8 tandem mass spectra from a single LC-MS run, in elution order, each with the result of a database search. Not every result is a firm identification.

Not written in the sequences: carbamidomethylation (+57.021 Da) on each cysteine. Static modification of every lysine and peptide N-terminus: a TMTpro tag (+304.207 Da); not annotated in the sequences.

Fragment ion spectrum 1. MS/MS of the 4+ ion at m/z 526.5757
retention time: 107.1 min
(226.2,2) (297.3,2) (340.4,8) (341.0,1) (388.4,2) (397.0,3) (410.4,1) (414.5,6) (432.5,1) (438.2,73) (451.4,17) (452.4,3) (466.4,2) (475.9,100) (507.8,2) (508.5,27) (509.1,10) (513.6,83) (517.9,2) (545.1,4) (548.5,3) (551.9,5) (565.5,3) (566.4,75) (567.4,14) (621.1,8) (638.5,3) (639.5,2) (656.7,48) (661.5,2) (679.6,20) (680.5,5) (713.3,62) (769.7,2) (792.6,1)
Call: MFKPQALLDK
Confidence: almost certain
PTMs: only the fixed ones
Bonds covered: 6 of 9
Organism: Homo sapiens
Residues the ladder does not order: M1-K3, P4-Q5
Fragment matches: 566.4 y2; 713.3 b7^2; 656.7 b6^2; 508.5 b3^2; 679.6 y3; 451.4 y1; 567.4 y2 isotope; 340.4 y3^2; 621.1 b5^2; 680.5 y3 isotope; 545.1 y7^2; 565.5 b2-H2O; 397.0 y4^2; 548.5 y2-H2O; 452.4 y1 isotope; 661.5 y3-H2O

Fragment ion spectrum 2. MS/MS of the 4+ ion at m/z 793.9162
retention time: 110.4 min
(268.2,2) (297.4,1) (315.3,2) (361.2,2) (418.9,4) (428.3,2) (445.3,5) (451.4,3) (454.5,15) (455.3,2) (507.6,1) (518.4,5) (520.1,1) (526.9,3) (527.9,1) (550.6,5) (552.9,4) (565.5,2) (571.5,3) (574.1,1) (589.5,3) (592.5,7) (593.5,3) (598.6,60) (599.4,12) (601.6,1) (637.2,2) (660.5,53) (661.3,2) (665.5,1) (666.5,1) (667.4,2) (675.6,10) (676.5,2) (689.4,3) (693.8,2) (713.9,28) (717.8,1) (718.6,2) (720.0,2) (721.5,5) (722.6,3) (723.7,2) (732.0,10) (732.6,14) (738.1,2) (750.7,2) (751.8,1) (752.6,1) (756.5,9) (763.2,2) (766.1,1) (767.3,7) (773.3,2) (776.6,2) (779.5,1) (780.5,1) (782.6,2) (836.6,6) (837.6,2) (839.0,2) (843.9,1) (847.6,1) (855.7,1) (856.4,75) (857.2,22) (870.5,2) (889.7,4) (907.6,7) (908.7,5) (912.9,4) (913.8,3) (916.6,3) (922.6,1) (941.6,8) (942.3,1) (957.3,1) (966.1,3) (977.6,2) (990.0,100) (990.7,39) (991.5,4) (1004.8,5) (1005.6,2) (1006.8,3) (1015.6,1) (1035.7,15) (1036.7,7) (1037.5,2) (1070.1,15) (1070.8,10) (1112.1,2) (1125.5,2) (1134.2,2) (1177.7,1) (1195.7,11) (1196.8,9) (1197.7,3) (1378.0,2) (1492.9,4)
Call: SSIEDAQCPGLPDLIEENHVVNK
Confidence: almost certain
PTMs: only the fixed ones
Bonds covered: 9 of 22
Organism: Homo sapiens
Residues the ladder does not order: S1-I3, P9-G10, P12-V21, N22-K23
Fragment matches: 990.0 y15^2; 856.4 y12^2; 598.6 b8^2; 660.5 y15^3; 713.9 y16^3; 454.5 b6^2; 1035.7 b7; 1195.7 b8; 732.0 b11^2; 675.6 b10^2; 756.5 y17^3; 1196.8 b8 isotope; 1036.7 b7 isotope; 592.5 b3; 907.6 b6; 836.6 b5; 721.5 b4; 912.9 y13^2; 1006.8 b16-H2O^2; 593.5 b3 isotope; 837.6 b5 isotope; 565.5 y2

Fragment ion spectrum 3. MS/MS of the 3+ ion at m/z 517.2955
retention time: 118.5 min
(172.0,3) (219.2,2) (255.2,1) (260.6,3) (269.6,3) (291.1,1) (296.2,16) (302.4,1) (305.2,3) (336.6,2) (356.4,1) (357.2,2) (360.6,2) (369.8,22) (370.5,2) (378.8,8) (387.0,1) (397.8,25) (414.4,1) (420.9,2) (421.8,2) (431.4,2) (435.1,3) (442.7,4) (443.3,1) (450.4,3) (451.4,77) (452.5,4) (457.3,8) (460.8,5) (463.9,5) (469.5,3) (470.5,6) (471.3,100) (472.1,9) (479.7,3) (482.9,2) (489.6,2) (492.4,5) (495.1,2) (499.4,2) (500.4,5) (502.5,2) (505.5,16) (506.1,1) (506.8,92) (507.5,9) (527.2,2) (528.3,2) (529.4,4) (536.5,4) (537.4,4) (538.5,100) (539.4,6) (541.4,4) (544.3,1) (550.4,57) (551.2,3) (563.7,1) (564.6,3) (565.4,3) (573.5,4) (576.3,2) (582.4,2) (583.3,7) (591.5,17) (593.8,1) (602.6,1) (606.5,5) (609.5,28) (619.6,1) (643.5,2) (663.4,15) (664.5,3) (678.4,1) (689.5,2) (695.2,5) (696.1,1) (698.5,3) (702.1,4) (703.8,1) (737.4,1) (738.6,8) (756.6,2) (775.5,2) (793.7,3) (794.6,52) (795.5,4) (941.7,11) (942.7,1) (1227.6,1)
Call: GIMGMFASK
Confidence: almost certain
PTMs: only the fixed ones
Bonds covered: 6 of 8
Organism: Homo sapiens
Residues the ladder does not order: G1-M3
Fragment matches: 471.3 b6^2; 538.5 y2; 506.8 b7^2; 451.4 y1; 550.4 b8^2; 794.6 b5; 609.5 y3; 397.8 b5^2; 369.8 y4-H2O^2; 591.5 y3-H2O; 663.4 b4; 941.7 b6; 738.6 y4-H2O; 378.8 y4^2; 457.3 b2-H2O; 539.4 y2 isotope; 606.5 b3; 795.5 b5 isotope; 452.5 y1 isotope; 664.5 b4 isotope; 942.7 b6 isotope

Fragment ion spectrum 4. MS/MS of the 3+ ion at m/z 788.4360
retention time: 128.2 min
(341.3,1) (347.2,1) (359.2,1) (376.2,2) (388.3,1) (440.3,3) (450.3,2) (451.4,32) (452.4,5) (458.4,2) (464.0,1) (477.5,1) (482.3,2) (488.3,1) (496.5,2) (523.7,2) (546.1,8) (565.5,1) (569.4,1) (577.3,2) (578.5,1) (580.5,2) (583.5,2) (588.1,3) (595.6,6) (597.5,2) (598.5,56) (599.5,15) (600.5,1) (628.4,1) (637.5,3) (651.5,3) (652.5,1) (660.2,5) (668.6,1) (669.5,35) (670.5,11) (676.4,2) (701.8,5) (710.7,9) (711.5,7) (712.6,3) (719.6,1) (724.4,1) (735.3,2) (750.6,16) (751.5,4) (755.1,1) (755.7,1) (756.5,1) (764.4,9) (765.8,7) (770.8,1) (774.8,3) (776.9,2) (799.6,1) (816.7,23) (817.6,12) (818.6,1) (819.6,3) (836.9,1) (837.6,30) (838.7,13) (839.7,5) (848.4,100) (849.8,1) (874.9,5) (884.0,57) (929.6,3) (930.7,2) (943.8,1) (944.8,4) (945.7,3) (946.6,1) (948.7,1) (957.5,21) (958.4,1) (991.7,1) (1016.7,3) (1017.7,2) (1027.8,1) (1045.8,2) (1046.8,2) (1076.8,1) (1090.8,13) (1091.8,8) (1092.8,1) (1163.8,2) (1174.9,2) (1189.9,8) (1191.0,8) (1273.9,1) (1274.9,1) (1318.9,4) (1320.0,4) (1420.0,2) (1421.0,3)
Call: ATCISPGVVETQFAFK
Confidence: almost certain
PTMs: only the fixed ones
Bonds covered: 10 of 15
Organism: Homo sapiens
Residues the ladder does not order: A1-I4, P6-V8
Fragment matches: 848.4 b13^2; 598.5 y2; 669.5 y3; 451.4 y1; 837.6 b5; 816.7 y4; 750.6 b4; 599.5 y2 isotope; 838.7 b5 isotope; 1090.8 b8; 817.6 y4 isotope; 670.5 y3 isotope; 764.4 y11^2; 710.7 b11^2; 1091.8 b8 isotope; 1189.9 b9; 546.1 b8^2; 1191.0 b9 isotope; 595.6 b9^2; 660.2 b10^2; 452.4 y1 isotope; 751.5 b4 isotope; 1318.9 b10; 944.8 y5; 1320.0 b10 isotope; 819.6 b5-H2O; 774.8 b12^2; 588.1 y7^2; 1045.8 y6; 1420.0 b11; 580.5 y2-H2O; 1046.8 y6 isotope

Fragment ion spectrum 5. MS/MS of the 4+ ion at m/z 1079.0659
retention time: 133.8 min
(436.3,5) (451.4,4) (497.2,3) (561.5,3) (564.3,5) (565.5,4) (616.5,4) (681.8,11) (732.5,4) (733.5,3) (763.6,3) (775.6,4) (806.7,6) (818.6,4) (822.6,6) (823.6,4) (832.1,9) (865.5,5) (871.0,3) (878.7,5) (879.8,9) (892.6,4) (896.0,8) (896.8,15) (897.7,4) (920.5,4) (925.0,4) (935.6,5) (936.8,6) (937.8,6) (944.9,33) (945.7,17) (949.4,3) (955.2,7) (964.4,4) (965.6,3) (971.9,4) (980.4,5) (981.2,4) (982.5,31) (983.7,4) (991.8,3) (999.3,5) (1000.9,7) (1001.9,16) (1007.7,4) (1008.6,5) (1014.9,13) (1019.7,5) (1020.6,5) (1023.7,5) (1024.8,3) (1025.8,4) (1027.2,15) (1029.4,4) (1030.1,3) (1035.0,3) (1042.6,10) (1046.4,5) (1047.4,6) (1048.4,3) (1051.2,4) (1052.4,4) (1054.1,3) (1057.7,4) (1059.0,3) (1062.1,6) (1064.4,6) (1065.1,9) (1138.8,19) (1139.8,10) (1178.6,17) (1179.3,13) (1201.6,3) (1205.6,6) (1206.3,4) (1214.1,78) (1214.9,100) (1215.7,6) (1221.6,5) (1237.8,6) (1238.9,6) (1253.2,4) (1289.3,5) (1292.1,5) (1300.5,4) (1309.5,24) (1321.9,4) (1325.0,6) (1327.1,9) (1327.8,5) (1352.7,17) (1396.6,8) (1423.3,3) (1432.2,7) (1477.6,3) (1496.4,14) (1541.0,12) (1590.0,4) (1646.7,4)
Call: RLEDSSQQLGDQEPLGSPLAPGPLAQSVDSNKEEL
Confidence: highly likely
PTMs: only the fixed ones
Bonds covered: 6 of 34
Organism: Homo sapiens
Residues the ladder does not order: R1-D4, S5-L9, G10-Q12, E13-V28, S30-N31, K32-L35
Fragment matches: 1214.1 y21^2 or b20^2; 944.9 b14^2 or y15^2; 1138.8 y7; 681.8 b9^2; 1139.8 y7 isotope; 1327.1 y23^2; 822.6 y4; 1023.7 y6; 818.6 b4; 823.6 y4 isotope; 1024.8 y6 isotope

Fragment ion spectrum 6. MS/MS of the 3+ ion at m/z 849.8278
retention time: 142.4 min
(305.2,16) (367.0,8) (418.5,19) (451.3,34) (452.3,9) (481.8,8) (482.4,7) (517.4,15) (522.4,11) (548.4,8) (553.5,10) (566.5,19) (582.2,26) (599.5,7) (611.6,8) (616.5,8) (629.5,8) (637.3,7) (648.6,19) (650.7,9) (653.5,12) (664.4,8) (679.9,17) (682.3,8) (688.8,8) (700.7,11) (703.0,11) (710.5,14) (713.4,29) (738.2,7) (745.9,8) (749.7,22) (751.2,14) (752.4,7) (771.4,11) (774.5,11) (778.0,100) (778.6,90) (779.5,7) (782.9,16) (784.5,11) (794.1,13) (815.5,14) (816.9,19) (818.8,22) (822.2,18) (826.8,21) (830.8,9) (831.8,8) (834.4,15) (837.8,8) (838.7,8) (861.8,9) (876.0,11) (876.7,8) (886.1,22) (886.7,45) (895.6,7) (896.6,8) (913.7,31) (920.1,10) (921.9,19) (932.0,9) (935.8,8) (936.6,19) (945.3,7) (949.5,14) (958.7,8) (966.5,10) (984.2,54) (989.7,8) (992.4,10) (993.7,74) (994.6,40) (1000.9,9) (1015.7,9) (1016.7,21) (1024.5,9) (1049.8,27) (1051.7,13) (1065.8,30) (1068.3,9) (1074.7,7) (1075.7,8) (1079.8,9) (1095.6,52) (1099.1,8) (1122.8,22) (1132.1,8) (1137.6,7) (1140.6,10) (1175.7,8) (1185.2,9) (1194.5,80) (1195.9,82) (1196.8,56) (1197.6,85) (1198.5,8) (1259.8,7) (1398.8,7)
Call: LVMEPTFKPWQMK
Confidence: almost certain
PTMs: only the fixed ones
Bonds covered: 10 of 12
Organism: Homo sapiens
Residues the ladder does not order: T6-F7, Q11-M12
Fragment matches: 778.0 b8^2; 993.7 y5; 994.6 y5 isotope; 451.3 y1; 1065.8 y12^2; 713.4 y6^2; 886.1 y9^2; 1122.8 b7; 826.8 b9^2; 648.6 b3; 418.5 b1; 517.4 b2; 710.5 y3; 452.3 y1 isotope; 896.6 y4; 837.8 y8^2

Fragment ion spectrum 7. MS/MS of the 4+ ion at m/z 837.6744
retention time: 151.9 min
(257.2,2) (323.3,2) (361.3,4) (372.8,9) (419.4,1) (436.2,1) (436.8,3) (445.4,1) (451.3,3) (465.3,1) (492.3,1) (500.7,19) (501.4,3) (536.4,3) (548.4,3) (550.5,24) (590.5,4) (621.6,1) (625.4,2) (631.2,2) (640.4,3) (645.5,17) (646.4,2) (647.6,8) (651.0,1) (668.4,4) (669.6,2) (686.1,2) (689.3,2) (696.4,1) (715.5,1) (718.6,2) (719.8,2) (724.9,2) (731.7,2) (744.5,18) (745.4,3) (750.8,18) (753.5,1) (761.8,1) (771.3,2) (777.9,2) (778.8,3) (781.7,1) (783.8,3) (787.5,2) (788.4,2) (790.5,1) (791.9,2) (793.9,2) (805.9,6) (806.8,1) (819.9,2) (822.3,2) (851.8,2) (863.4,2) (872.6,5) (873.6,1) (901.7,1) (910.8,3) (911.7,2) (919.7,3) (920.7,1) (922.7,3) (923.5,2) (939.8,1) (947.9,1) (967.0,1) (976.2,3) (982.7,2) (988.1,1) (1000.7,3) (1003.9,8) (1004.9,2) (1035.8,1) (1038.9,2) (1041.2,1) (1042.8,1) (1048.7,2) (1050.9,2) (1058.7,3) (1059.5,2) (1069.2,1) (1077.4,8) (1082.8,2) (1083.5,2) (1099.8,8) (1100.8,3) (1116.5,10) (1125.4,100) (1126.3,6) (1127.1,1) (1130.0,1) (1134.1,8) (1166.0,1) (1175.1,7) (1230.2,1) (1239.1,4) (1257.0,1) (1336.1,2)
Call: GGPEVQQVPAGERPLWFICSGMGTQWR
Confidence: almost certain
PTMs: only the fixed ones
Bonds covered: 11 of 26
Organism: Homo sapiens
Residues the ladder does not order: G1-E4, P9-L15, F17-C19, S20-M22, T24-Q25, W26-R27
Fragment matches: 1125.4 y19^2; 550.5 b8^2; 750.8 y19^3; 744.5 b5; 645.5 b4; 1116.5 y19-H2O^2 or y19-NH3^2; 372.8 b5^2; 1099.8 b8; 1003.9 b16^2; 647.6 y5; 872.6 b6; 361.3 y2; 590.5 y4; 1000.7 b7; 1100.8 b8 isotope; 910.8 b15^2; 745.4 b5 isotope; 922.7 y8; 646.4 b4 isotope; 923.5 y8 isotope; 873.6 b6 isotope

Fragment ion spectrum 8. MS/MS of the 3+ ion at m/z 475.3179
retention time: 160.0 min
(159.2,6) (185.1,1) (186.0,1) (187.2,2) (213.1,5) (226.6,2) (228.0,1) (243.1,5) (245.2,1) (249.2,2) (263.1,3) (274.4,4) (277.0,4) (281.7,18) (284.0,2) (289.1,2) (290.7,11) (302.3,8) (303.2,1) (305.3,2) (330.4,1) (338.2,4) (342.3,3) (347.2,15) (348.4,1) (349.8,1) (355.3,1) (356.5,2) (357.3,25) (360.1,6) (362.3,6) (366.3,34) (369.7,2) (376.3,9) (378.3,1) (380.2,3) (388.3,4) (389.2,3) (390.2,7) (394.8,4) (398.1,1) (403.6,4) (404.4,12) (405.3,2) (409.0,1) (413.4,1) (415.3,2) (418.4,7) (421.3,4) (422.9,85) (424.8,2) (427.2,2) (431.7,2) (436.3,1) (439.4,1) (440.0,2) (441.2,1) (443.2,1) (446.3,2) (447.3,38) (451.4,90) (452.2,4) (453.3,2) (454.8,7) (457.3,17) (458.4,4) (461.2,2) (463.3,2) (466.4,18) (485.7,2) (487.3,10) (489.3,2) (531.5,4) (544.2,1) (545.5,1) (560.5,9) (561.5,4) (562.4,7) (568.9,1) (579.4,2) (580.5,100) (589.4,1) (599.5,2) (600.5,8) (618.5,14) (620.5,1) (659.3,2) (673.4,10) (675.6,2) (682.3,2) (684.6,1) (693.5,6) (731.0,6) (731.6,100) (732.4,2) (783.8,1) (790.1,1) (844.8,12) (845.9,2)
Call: LLSLLEK
Confidence: more likely than not
Next best: LISLIEK (less likely)
Fragment matches for the first candidate: 580.5 y2; 731.6 b4; 451.4 y1; 422.9 b5^2; 447.3 y5^2; 366.3 b4^2; 357.3 b4-H2O^2; 347.2 y3^2; 618.5 b3; 844.8 b5; 290.7 y2^2; 487.3 b6^2; 418.4 b1; 562.4 y2-H2O; 693.5 y3; 531.5 b2; 452.2 y1 isotope; 732.4 b4 isotope; 845.9 b5 isotope

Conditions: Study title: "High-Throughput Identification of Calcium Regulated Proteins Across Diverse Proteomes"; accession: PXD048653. Sampled organism(s): Homo sapiens. Experimental condition: strain: HEK293T; material: cell lysate, soluble fraction after heating; treatment: thermal gradient 42-62 °C (PISA). Protein cleavage by trypsin. For these measurements the instrument was Orbitrap Eclipse and fragmentation was done by CID. Low-resolution MS/MS; allow 0.5 m/z on fragment masses.